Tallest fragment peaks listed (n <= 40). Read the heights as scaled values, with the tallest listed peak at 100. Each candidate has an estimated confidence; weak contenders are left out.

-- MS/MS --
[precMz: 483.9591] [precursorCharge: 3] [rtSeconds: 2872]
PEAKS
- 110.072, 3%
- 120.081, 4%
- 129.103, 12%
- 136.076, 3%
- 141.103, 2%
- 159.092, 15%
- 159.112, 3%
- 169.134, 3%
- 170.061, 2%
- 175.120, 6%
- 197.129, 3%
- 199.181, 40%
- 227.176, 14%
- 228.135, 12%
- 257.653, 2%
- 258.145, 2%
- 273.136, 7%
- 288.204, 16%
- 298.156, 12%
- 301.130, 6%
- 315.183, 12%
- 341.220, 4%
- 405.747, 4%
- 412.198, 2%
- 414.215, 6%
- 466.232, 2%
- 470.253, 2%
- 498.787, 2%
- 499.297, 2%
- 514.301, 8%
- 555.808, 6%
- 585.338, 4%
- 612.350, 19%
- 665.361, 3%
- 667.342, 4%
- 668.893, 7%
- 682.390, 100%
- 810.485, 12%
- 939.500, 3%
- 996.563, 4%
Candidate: IILNWKPAPEIR (prob. 0.99)
Modifications: none; Formula: C69H112N18O16; Precursor mass error: +3.5 ppm; Intensity explained: 82%; Cleavages seen: 10 of 11; Source protein: Interleukin-1 receptor-associated kinase-like 2 (IRAK2, O43187); Protein positions: 89-100; Neutral mass: 1448.855 Da; Stretches of unproven order: P9-E10
Labelled peaks: [(159.092, "imm W"), (175.120, "y1"), (199.181, "a2"), (227.176, "b2"), (228.135, "int(LN)"), (257.653, "y4 2+"), (273.136, "int(NW-CO)"), (288.204, "y2"), (301.130, "int(NW)"), (315.183, "int(WK)"), (341.220, "int(ILN)"), (405.747, "y7 2+"), (414.215, "int(LNW)"), (498.787, "y8 2+"), (514.301, "y4"), (555.808, "y9 2+"), (585.338, "y5"), (612.350, "y10 2+"), (665.361, "y6-NH3"), (668.893, "y11 2+"), (682.390, "y6"), (810.485, "y7"), (996.563, "y8")]

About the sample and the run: The sample was sourced from Homo sapiens. The fragmentation method was HCD.